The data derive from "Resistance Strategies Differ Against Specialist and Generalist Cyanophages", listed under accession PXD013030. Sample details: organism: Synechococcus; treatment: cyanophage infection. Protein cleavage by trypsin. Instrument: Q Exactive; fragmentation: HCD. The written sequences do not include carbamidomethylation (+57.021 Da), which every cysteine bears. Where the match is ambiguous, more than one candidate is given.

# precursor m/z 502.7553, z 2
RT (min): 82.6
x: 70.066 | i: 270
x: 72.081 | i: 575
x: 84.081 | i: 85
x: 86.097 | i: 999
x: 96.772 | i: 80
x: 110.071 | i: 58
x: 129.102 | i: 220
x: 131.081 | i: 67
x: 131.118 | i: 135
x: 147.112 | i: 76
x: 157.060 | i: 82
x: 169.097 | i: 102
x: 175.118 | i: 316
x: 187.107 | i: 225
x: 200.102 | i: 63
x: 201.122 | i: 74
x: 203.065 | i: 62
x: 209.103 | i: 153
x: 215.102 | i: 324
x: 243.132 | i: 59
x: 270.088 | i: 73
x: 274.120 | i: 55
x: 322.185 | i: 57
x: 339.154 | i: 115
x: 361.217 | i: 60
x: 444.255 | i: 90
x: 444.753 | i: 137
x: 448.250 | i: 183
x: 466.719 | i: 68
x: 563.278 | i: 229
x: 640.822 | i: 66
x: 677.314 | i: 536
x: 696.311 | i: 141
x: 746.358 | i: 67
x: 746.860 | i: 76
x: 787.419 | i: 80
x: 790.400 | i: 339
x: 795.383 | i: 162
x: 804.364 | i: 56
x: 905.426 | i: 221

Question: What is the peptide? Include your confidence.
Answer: VDLNN[Deamidated]SSVR (prob. 98%)

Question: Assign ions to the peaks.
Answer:
- 72.081: imm. V
- 86.097: imm. L/I
- 175.118: y1
- 187.107: a2
- 203.065: int N[Deamidated]S
- 215.102: b2
- 361.217: y3
- 448.250: y4
- 563.278: y5
- 677.314: y6
- 790.400: y7
- 905.426: y8

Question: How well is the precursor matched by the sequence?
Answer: Calculated m/z 502.7540 implies an error of +2.6 ppm.